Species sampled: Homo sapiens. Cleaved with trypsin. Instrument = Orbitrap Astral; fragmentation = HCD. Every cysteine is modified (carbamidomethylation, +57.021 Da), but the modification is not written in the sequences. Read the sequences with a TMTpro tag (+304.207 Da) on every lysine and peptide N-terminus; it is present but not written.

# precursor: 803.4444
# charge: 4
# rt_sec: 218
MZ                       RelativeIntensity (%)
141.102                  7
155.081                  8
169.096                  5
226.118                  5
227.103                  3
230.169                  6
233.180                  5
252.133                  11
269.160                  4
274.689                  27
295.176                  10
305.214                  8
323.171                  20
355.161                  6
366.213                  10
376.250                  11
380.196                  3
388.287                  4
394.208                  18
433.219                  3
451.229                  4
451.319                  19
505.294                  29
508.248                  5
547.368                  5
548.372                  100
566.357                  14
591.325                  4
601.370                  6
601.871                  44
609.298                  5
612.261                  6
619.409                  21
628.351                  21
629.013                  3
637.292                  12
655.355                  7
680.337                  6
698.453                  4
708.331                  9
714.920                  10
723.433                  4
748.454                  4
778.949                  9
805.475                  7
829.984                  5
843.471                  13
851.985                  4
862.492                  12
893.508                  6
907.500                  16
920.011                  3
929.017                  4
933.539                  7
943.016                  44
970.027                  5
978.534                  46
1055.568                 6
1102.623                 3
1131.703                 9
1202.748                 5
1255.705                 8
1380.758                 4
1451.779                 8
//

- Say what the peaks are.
  141.102 -> int. AP-CO | 155.081 -> int. PG | 169.096 -> int. AP | 226.118 -> int. APG | 227.103 -> int. EP | 252.133 -> int. PGP | 274.689 -> y2^2 | 305.214 -> intact tag | 323.171 -> int. APGP | 355.161 -> int. PEQ | 366.213 -> y4-NH3^2 | 376.250 -> b1 | 394.208 -> int. PGPAA | 451.229 -> int. PGPAAG | 451.319 -> y1 | 505.294 -> b2 | 548.372 -> y2 | 566.357 -> b5^2 | 601.871 -> b6^2 | 612.261 -> int. PEQEQ | 619.409 -> y3 | 628.351 -> y11^2 | 655.355 -> y12-NH3^2 | 698.453 -> int. PPKA | 714.920 -> b8^2 | 748.454 -> y4 | 778.949 -> b9^2 | 805.475 -> y5 | 843.471 -> b10^2 | 862.492 -> y6 | 907.500 -> b11^2 | 933.539 -> y7 | 943.016 -> b12^2 | 970.027 -> b13-NH3^2 | 978.534 -> b13^2 | 1055.568 -> b15^2 | 1131.703 -> b5 | 1202.748 -> b6 | 1255.705 -> y11 | 1380.758 -> y13-NH3

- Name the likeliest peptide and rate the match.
  AEPPKAPEQEQAAPGPAAGGEAPK (prob. 99%)

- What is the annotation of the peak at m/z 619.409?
  m/z 619.409 is due to y3, that is, the last 3 residues (APK), charge 1+.

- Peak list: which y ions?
  y1, y2, y3, y4, y5, y6, y7 and y11.

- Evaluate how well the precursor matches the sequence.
  Taking 803.4448 as the calculated m/z, the error equals -0.5 ppm.

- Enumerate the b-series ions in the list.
  b1, b2, b5, b6, b8, b9, b10, b11, b12, b13 and b15.